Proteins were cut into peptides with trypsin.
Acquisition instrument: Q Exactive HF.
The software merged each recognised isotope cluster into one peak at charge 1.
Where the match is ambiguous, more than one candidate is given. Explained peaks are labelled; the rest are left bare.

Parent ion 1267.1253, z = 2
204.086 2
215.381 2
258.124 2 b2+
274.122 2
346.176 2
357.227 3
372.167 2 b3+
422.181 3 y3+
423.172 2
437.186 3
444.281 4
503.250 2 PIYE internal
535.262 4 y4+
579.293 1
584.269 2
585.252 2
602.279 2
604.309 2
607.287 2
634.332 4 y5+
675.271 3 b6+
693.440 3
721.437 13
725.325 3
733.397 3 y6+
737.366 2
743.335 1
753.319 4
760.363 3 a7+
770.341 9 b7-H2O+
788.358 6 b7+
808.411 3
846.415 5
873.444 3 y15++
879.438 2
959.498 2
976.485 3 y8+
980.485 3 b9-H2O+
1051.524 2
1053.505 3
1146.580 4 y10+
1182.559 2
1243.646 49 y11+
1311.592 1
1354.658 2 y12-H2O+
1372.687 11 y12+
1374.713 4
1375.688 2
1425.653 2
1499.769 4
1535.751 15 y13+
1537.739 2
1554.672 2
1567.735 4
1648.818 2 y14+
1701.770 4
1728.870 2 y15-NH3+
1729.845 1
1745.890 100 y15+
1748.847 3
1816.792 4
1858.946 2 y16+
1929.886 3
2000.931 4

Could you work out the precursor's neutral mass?
Mass (neutral) 2532.236 Da, computed as (m/z − 1.00728) × 2.

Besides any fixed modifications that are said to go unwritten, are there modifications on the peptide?
Yes: carbamidomethylation on C21.

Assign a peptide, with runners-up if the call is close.
AWNSDTLPIYEPGLNEVVLSC[+57.0215]R 0.99

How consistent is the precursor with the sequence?
Theoretical m/z = 1267.1232, thus error = +1.6 ppm.

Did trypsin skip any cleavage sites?
No site was missed.

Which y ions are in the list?
y3, y4, y5, y6, y8, y10, y11, y12, y13, y14, y15 and y16.